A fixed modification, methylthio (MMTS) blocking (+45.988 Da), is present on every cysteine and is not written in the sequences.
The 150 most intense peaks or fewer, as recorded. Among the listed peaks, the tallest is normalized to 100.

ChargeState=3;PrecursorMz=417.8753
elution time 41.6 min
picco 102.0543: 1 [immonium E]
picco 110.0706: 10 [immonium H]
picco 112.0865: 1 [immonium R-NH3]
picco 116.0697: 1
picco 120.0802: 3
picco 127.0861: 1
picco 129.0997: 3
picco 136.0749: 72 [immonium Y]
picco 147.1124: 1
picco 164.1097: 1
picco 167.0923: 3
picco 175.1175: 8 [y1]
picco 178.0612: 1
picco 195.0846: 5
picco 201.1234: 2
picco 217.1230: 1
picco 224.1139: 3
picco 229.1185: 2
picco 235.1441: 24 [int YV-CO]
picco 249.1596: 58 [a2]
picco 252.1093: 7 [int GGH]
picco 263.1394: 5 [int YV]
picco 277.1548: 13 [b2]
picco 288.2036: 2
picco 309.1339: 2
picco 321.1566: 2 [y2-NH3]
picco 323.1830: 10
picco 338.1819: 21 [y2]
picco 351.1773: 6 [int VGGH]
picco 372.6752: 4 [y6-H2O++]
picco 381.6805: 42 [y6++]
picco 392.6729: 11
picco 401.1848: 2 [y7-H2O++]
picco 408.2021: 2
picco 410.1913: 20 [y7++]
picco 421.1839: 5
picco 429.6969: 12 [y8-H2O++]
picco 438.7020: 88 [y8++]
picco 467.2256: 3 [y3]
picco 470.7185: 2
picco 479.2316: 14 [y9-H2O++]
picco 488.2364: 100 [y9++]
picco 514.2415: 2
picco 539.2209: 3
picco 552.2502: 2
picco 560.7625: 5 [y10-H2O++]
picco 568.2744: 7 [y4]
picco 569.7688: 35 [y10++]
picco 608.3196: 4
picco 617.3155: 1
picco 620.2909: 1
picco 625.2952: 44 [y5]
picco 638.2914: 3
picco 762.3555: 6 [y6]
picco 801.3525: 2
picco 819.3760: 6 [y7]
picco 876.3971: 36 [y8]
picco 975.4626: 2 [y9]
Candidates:
- LYVGGHGTEYR [99%]
Modified residues: none
Theoretical neutral mass: 1250.6044 Da
Precursor error: -0.3 ppm
Share of listed intensity explained: 89%
Backbone bonds with an ion: 10 of 10
From protein: Apyrase-3 (apy-3, G4WZX9)
Protein positions: 162-172
Species: Heligmosomoides polygyrus

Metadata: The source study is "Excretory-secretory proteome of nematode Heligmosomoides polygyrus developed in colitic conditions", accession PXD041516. The sample under study is from Heligmosomoides polygyrus bakeri. Experimental condition: material: excretory-secretory products; time: L4 stage (6 days post infection). The peptides come from proteins digested with trypsin. Measurements were performed with LTQ Orbitrap Elite as the instrument.